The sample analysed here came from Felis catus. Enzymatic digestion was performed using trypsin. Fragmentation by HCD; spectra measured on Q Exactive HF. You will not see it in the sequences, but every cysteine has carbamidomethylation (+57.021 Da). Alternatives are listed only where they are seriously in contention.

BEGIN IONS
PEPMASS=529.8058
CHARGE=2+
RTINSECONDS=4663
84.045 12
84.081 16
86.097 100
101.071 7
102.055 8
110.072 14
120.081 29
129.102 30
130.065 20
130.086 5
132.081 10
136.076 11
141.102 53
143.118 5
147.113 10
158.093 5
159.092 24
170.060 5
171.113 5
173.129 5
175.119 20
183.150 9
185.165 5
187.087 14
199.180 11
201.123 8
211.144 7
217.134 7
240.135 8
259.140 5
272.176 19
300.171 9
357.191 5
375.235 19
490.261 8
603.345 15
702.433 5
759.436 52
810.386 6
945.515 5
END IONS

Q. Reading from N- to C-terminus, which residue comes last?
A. Arginine [R].

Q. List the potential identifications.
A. LWGVIDVTR
Conf.: 99%
Other possibilities: none found

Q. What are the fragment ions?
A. 175.12 is y1; 375.24 is y3; 490.26 is y4; 603.35 is y5; 759.44 is y7; 945.52 is y8; 300.17 is b2; 357.19 is b3; 158.09 is y1-17; 259.14 is y2-17; 272.18 is a2; 173.13 is int VT-28; 201.12 is int VT; 86.10 is imm L/I; 159.09 is imm W

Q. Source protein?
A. Cysteine and histidine-rich domain-containing protein 1 (CHORDC1, A0ABI7XJE8), residues 263 to 271 (shared; other genes: 1).

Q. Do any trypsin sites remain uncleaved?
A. None were missed.

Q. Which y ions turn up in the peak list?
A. y1, y3, y4, y5, y7 and y8.